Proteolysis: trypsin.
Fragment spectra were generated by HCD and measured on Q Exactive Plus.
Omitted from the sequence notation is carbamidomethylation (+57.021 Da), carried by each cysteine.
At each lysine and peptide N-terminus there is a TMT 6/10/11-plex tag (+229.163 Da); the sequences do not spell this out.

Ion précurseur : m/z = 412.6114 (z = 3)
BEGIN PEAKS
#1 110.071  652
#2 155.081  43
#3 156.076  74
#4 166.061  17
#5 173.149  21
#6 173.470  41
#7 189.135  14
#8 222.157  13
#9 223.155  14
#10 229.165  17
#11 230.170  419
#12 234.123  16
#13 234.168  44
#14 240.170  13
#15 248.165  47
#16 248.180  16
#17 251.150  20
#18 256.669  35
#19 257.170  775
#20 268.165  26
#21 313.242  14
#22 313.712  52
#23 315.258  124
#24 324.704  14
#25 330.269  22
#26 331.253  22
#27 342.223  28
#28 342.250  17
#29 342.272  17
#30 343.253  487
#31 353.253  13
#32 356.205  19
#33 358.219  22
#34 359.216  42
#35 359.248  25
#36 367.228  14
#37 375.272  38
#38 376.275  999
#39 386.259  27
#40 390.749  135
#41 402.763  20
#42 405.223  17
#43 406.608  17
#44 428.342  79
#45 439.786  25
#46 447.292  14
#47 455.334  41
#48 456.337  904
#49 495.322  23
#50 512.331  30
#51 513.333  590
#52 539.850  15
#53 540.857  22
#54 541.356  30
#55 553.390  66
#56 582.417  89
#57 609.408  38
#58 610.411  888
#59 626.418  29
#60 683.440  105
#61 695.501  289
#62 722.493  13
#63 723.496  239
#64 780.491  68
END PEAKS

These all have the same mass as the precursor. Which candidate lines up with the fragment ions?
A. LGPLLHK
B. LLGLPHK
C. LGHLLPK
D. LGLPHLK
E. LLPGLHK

E, LLPGLHK. Matched b and y fragment ions: 9 for A, 9 for B, 3 for C, 6 for D and 15 for E.

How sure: 0.99
Identified fragments: 376.275 = y1, 513.333 = y2, 257.170 = y2(2+), 626.418 = y3, 313.712 = y3(2+), 683.440 = y4, 342.223 = y4(2+), 780.491 = y5, 390.749 = y5(2+), 447.292 = y6(2+), 343.253 = b1, 456.337 = b2, 553.390 = b3, 610.411 = b4, 723.496 = b5, 359.248 = y1-NH3, 495.322 = y2-H2O, 315.258 = a1, 428.342 = a2, 582.417 = a4, 695.501 = a5, 406.608 = prec-H2O(3+), 155.081 = internal-PG, 223.155 = internal-LH-CO, 251.150 = internal-LH, 268.165 = internal-LPG, 405.223 = internal-PGLH, 110.071 = imm(H), 230.170 = tag ion